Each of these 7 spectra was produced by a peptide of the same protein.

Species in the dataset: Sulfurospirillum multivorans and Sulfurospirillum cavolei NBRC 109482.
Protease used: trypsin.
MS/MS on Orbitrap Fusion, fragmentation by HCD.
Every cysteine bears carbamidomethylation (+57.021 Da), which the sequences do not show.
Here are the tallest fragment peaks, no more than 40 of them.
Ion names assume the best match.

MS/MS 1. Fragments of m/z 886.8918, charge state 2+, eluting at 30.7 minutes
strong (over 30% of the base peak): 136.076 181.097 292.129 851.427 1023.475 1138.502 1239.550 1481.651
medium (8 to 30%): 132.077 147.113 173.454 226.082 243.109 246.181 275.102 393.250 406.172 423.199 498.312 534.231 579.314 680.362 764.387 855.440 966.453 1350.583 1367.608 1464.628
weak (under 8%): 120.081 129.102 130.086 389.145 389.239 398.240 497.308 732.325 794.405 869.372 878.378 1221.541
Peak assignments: 120.081 = F immonium; 129.102 = y1-H2O; 130.086 = y1-NH3; 136.076 = Y immonium; 147.113 = y1; 243.109 = int(QN); 246.181 = y2; 275.102 = b2-NH3; 292.129 = b2; 389.145 = b3-NH3; 393.250 = y3; 406.172 = b3; 534.231 = b4; 579.314 = y5; 680.362 = y6; 732.325 = y14-H2O++; 794.405 = y7; 851.427 = y8; 878.378 = parent-NH3++; 966.453 = y9; 1023.475 = y10; 1138.502 = y11; 1221.541 = y12-H2O; 1239.550 = y12; 1350.583 = y13-NH3; 1367.608 = y13; 1464.628 = y14-NH3; 1481.651 = y14
Candidate peptides:
1. YQNQTDGDGNTGEFVK, 99%

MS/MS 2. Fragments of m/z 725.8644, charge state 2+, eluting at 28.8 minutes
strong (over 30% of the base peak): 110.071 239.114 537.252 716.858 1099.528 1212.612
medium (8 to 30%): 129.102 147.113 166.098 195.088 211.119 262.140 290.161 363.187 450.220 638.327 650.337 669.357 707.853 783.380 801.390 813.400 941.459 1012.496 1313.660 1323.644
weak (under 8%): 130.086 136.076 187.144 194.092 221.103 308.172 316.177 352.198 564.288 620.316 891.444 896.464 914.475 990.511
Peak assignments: 110.071 = H immonium; 129.102 = y1-H2O; 130.086 = y1-NH3; 136.076 = Y immonium; 147.113 = y1; 211.119 = a2; 221.103 = b2-H2O; 239.114 = b2; 262.140 = y2; 352.198 = b3; 363.187 = y3; 450.220 = y4; 537.252 = y5; 620.316 = b6-H2O; 638.327 = b6; 650.337 = y6; 716.858 = parent-H2O++; 783.380 = b7-H2O; 801.390 = b7; 813.400 = y7; 896.464 = b8-H2O; 914.475 = b8; 941.459 = y8; 1012.496 = y9; 1099.528 = y10; 1212.612 = y11; 1313.660 = y12
Candidate peptides:
1. HTLSAQYISSTDK, 99%

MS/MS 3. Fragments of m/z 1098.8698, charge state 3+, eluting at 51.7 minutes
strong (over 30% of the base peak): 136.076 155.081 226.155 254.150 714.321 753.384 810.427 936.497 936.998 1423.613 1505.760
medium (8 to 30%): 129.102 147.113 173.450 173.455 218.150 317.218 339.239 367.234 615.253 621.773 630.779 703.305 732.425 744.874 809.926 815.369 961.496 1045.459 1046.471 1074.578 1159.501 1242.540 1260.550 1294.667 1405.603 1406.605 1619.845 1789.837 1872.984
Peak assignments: 129.102 = y1-H2O; 136.076 = Y immonium; 147.113 = y1; 155.081 = int(PG); 218.150 = y2; 254.150 = int(PGV); 317.218 = y3; 367.234 = int(PGVL); 615.253 = b5; 621.773 = b11-H2O++; 630.779 = b11++; 703.305 = b12-H2O++; 714.321 = b6; 732.425 = y7; 744.874 = y14-NH3++; 753.384 = y14++; 809.926 = y15++; 810.427 = y15++ iso1; 815.369 = b7; 936.497 = y18++; 936.998 = y18++ iso1; 961.496 = y9; 1045.459 = b9; 1046.471 = b9 iso1; 1074.578 = y10; 1159.501 = b10; 1242.540 = b11-H2O; 1260.550 = b11; 1294.667 = y12; 1405.603 = b12-H2O; 1406.605 = b12-H2O iso1; 1423.613 = b12; 1505.760 = y14; 1789.837 = b16
Candidate peptides:
1. ANYEHVTTENTYPGVLPNGYLNDKATDVAK, 99%

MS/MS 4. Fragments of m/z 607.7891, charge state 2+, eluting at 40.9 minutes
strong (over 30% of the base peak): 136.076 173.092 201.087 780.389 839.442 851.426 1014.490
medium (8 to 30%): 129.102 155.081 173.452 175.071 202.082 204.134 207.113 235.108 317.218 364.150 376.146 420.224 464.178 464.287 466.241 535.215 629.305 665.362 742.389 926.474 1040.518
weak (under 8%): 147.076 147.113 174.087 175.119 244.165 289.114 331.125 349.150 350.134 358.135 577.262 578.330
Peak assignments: 129.102 = y1-H2O; 136.076 = Y immonium; 147.113 = y1; 173.092 = a2; 174.087 = int(SN-CO); 201.087 = b2; 202.082 = int(SN); 204.134 = y2; 207.113 = int(YA-CO); 235.108 = int(YA); 317.218 = y3; 349.150 = int(SNF); 350.134 = int(YAD); 364.150 = b3; 464.178 = int(DSNF); 464.287 = y4; 578.330 = y5; 665.362 = y6; 780.389 = y7; 851.426 = y8; 1014.490 = y9
Candidate peptides:
1. AEYADSNFLGK, 99%

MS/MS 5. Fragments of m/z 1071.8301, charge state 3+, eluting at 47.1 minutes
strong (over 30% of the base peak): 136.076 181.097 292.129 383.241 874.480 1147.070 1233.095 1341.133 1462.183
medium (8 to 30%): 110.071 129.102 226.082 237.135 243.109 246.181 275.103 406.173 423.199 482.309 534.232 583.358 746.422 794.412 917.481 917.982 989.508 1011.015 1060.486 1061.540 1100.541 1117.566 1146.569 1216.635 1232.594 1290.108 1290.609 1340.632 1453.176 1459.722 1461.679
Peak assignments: 110.071 = H immonium; 129.102 = y1-H2O; 136.076 = Y immonium; 237.135 = int(VH); 243.109 = int(QN); 246.181 = y2; 275.103 = b2-NH3; 292.129 = b2; 383.241 = y3; 406.173 = b3; 482.309 = y4; 534.232 = b4; 583.358 = y5; 746.422 = y6; 794.412 = y14++; 874.480 = y8; 917.481 = y16++; 917.982 = y16++ iso1; 989.508 = y9; 1100.541 = y10-NH3; 1117.566 = y10; 1146.569 = y21++; 1147.070 = y21++ iso1; 1216.635 = y11; 1232.594 = y23++; 1233.095 = y23++ iso1; 1290.108 = y24++; 1290.609 = y24++ iso1; 1340.632 = y25++; 1341.133 = y25++ iso1; 1453.176 = y27-NH3++; 1459.722 = y13; 1461.679 = y27++; 1462.183 = y27++ iso1
Candidate peptides:
1. YQNQTDGDGNTGEFVKDQVQDGAYTVHVK, 99%

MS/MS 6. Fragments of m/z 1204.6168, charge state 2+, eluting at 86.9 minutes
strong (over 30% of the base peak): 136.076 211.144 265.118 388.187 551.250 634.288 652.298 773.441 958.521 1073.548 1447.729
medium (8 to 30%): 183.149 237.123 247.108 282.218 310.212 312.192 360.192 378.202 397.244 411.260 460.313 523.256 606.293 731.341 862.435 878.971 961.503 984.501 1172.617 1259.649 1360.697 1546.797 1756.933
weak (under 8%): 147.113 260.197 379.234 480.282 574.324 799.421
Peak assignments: 136.076 = Y immonium; 147.113 = y1; 183.149 = int(PL-CO); 211.144 = int(PL); 237.123 = int(YT-CO); 247.108 = a2; 260.197 = y2; 265.118 = int(YT); 310.212 = int(PLV); 312.192 = int(TPL); 360.192 = a3; 378.202 = int(IYT); 388.187 = b3; 397.244 = int(PLVS); 411.260 = int(TPLV); 460.313 = y4; 523.256 = a4; 551.250 = b4; 634.288 = b5-H2O; 652.298 = b5; 731.341 = b6-H2O; 773.441 = y7; 862.435 = b7; 878.971 = y17++; 958.521 = y9; 961.503 = b8; 1073.548 = y10; 1172.617 = y11; 1259.649 = y12; 1360.697 = y13; 1447.729 = y14; 1546.797 = y15; 1756.933 = y17
Candidate peptides:
1. [Gln->pyro-Glu]-QYIYTPLVSTSVDGQPSESLLK, 99%

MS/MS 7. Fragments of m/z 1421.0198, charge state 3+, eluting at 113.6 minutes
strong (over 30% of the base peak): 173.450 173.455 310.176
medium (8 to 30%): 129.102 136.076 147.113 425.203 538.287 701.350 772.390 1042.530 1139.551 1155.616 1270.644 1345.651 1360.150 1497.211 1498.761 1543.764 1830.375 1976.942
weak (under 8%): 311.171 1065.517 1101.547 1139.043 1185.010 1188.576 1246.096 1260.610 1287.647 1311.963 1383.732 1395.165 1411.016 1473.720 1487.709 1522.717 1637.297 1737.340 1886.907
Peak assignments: 129.102 = y1-H2O; 136.076 = Y immonium; 147.113 = y1; 310.176 = y2; 311.171 = b4-H2O; 425.203 = y3; 538.287 = y4; 701.350 = y5; 772.390 = y6; 1042.530 = b10; 1065.517 = y19++; 1101.547 = y9; 1139.043 = y20++; 1139.551 = y20++ iso1; 1155.616 = b11; 1188.576 = y21++; 1260.610 = y23++; 1270.644 = b12; 1287.647 = y11; 1383.732 = b13; 1395.165 = b26++; 1487.709 = b28++; 1498.761 = b14; 1522.717 = b29-NH3++; 1543.764 = y14; 1637.297 = b31++; 1886.907 = y17
Candidate peptides:
1. AGVTFQTSHLLDIDNEGSVFKDDLDAQGSVLSEAYLDYK, 99%

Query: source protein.
Porin (SMUL_3013, A0AA86DZD5, Sulfurospirillum multivorans).

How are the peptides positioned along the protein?
AEYADSNFLGK (39-49), AGVTFQTSHLLDIDNEGSVFKDDLDAQGSVLSEAYLDYK (74-112), QYIYTPLVSTSVDGQPSESLLK (123-144), YQNQTDGDGNTGEFVK (174-189), YQNQTDGDGNTGEFVKDQVQDGAYTVHVK (174-202), HTLSAQYISSTDK (241-253), ANYEHVTTENTYPGVLPNGYLNDKATDVAK (380-409).

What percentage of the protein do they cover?
covered=144; length=416 residues; coverage=35%